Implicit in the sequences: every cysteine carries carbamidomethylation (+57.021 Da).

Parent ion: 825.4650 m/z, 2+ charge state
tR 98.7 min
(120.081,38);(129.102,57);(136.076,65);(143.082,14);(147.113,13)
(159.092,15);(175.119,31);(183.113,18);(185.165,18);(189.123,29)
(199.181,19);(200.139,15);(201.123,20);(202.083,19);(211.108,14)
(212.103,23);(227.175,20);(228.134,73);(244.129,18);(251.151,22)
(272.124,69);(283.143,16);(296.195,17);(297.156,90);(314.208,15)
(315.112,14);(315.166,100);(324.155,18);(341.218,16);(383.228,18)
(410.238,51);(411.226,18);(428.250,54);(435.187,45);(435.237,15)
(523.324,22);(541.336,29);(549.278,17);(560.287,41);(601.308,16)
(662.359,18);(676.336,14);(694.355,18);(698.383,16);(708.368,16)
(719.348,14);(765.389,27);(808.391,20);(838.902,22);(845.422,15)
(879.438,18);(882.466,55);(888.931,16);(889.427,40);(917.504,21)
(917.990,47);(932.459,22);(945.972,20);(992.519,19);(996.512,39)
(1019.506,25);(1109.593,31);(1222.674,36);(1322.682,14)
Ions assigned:
315.166	b3+
297.156	b3-H2O+
228.134	b2+
882.466	y9+
428.250	b4+
410.238	b4-H2O+
996.512	y10+
1222.674	y12+
1109.593	y11+
541.336	b5+
189.123	y2+
523.324	b5-H2O+
244.129	int TAA
411.226	b4-NH3+
296.195	int SIL-H2O
341.218	int LLN
698.383	y7+
200.139	a2+
314.208	int SIL
435.237	int PSHL
211.108	b2-NH3+
Interpretation: INSILLNPSHLSTAAV
Probability: 99%
Calculated monoisotopic mass: 1648.9148 Da
Precursor error: +0.4 ppm
Bond coverage: 8 of 15
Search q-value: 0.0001
Neutral mass: 1648.915 Da

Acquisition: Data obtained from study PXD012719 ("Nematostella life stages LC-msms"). Biological source: Nematostella vectensis. For digestion, trypsin was used. Instrument and fragmentation method: Q Exactive, HCD.